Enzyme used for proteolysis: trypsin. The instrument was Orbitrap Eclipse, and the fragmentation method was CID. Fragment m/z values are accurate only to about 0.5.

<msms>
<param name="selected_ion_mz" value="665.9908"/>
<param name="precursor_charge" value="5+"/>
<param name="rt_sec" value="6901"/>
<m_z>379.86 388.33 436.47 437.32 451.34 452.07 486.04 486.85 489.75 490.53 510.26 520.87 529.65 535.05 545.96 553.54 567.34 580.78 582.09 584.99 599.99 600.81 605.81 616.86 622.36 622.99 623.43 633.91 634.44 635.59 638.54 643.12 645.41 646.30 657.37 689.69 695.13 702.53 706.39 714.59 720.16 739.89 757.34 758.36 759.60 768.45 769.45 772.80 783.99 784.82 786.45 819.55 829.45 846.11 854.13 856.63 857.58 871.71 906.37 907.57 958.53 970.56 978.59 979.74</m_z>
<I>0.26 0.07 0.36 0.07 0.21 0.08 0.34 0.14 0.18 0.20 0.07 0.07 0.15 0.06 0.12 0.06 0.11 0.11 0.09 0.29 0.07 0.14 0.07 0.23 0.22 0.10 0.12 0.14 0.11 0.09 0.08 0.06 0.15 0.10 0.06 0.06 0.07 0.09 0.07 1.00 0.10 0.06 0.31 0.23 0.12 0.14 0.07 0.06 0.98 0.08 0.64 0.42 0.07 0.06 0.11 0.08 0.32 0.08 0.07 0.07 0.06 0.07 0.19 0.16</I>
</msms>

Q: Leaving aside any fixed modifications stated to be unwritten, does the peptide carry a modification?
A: Yep: a TMTpro tag on the N-terminus, a TMTpro tag on K16 and a TMTpro tag on K22.

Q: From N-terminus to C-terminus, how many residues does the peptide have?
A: It contains 22 residues.

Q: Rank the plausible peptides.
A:
  (tmtpro)-LNIIIVSEGAIDMQNK(tmtpro)PITSEK(tmtpro) (0.99)

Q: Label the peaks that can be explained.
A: b5++ 436.47; y1 451.34; b6++ 486.04; b3 645.41; b11++ 714.59; y15+++ 757.34; y4 768.45; y4 13C 769.45; y16+++ 786.45; y17+++ 819.55; b5 871.71; b15++ 958.53; y6 978.59

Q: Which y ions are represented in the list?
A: y1, y4, y6, y15, y16 and y17.

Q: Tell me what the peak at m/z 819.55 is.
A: m/z 819.55, ion y17+++, the last 17 residues (VSEGAIDMQNKPITSEK), charge 3+.

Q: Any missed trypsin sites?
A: There are none.